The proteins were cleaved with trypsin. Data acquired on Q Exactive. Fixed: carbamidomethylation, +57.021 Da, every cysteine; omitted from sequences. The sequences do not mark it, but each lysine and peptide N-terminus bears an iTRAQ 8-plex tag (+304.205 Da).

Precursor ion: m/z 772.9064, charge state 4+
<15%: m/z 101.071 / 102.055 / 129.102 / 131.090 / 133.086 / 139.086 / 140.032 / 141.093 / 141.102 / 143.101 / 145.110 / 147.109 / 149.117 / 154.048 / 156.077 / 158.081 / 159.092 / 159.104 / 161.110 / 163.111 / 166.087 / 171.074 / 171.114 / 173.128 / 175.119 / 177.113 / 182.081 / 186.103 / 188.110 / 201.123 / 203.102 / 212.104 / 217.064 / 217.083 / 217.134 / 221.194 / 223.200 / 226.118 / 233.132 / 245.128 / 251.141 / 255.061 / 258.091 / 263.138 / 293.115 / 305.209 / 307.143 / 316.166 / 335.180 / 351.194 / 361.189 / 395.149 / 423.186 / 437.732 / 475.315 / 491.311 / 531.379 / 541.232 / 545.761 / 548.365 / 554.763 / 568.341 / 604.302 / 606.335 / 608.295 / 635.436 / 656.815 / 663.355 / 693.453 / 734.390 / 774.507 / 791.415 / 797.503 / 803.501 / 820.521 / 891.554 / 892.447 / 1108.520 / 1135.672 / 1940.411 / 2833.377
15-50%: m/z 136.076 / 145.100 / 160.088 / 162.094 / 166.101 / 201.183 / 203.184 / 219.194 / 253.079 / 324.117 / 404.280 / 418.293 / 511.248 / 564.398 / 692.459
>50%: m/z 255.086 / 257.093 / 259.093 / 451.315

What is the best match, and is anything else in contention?
1. VSN(+0.98)GAGTM(+15.99)SVSLVADENPFAQGALK (near certain)

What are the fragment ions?
451.315 [y1]; 404.280 [b1]; 692.459 [y4]; 564.398 [y2]; 305.209 [whole tag]; 606.335 [b3]; 635.436 [y3]; 491.311 [b2]; 791.415 [b6]; 1108.520 [b9-H2O]; 891.554 [y6]; 820.521 [y5]; 1135.672 [y8]; 568.341 [y8^2+]; 102.055 [E immonium]; 101.071 [Q immonium]; 663.355 [b4]; 803.501 [y5-NH3]; 734.390 [b5]

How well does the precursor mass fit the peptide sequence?
-1.4 ppm, based on a calculated m/z of 772.9075.